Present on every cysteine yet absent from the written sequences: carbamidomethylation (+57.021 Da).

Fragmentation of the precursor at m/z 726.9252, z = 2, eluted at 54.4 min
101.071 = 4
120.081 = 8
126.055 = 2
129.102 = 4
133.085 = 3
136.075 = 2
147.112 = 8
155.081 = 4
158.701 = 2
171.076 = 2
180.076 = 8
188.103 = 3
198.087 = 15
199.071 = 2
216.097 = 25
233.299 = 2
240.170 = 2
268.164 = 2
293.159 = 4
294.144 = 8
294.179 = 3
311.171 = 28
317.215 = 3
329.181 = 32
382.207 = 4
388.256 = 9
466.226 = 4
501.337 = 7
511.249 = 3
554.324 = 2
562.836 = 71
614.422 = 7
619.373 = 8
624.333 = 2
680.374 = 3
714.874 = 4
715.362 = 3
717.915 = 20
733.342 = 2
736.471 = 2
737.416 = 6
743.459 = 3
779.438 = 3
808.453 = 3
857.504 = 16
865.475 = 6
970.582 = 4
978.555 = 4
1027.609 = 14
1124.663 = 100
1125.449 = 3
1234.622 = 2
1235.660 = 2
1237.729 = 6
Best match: QSLPGLNEILAGIK, secure, 99%
Theoretical neutral mass: 1451.8348 Da
Error: +0.7 ppm
Species: Nezara viridula
Precursor neutral mass: 1451.836 Da
Order taken from the database: Q1-S2, G12-I13
Ion assignments: 101.071 = a_1, 129.102 = y_1-H2O, 147.112 = y_1, 155.081 = internal PG, 188.103 = a_2, 198.087 = b_2-H2O, 199.071 = b_2-NH3, 216.097 = b_2, 268.164 = internal LPG, 311.171 = b_3-H2O, 317.215 = y_3, 329.181 = b_3, 382.207 = internal PGLN, 388.256 = y_4, 466.226 = b_5-NH3, 501.337 = y_5, 511.249 = internal PGLNE, 554.324 = y_11-NH3 2+, 562.836 = y_11 2+, 614.422 = y_6, 619.373 = y_12 2+, 624.333 = internal PGLNEI, 717.915 = precursor-H2O 2+, 743.459 = y_7, 857.504 = y_8, 970.582 = y_9, 1027.609 = y_10, 1124.663 = y_11, 1237.729 = y_12

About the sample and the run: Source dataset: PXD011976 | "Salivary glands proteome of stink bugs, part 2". The sample material stems from Nezara viridula. Experimental condition: material: salivary glands; sex and stage: mature female; extract: soluble protein extract, trypsin digest. Proteins were proteolysed with trypsin. Measured on Q Exactive Plus.